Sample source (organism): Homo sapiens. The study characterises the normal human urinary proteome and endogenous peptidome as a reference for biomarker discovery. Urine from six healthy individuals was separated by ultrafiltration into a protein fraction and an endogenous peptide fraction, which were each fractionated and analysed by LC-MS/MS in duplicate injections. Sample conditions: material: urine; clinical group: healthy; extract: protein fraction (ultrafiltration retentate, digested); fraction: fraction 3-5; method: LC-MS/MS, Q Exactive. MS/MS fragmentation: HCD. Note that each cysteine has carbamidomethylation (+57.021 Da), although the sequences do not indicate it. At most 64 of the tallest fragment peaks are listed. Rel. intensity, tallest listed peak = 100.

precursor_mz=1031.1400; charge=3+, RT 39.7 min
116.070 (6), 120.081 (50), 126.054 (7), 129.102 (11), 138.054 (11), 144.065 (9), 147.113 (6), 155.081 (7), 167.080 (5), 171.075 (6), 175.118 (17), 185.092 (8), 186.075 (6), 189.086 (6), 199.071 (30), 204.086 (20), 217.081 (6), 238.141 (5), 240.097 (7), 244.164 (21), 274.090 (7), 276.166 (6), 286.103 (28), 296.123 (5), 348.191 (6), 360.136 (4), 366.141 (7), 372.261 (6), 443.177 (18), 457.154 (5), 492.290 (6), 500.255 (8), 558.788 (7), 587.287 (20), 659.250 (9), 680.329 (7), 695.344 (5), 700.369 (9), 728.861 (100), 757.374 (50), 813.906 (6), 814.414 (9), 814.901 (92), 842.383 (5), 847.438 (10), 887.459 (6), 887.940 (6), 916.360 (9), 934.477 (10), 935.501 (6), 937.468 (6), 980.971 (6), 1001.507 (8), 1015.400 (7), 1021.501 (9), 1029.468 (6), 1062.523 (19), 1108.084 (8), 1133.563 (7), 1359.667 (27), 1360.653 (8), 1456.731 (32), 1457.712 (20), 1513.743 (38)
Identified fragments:
- 120.08: F immonium
- 155.08: int. GP
- 167.08: int. SP-H2O
- 175.12: y1
- 185.09: int. SP
- 189.09: a2
- 199.07: b2-H2O
- 217.08: b2
- 276.17: y2
- 286.10: b3-H2O
- 348.19: int. SFL
- 360.14: int. EET
- 443.18: int. PSEE
- 500.26: y4
- 587.29: y5
- 659.25: int. PSEETD
- 680.33: y12++
- 700.37: y6
- 728.86: y13++
- 757.37: y14++
- 813.91: y15++
- 814.41: y15++ iso1
- 847.44: y7
- 887.46: y16++
- 934.48: y8
- 1001.51: y18++
- 1062.52: y9
- 1133.56: y10
- 1359.67: y12
- 1456.73: y13
- 1513.74: y14
Proposed peptides: {"DTSPSEETDQEVFLGPPEAQSFLSSHTR": "99%"}
Molecular formula: C132H199N35O51; Backbone bonds with an ion: 16 of 27; From protein: Transmembrane gamma-carboxyglutamic acid protein 2 (PRRG2, O14669); Location: 19-46; Taxon: Homo sapiens; Observed mass: 3090.398 Da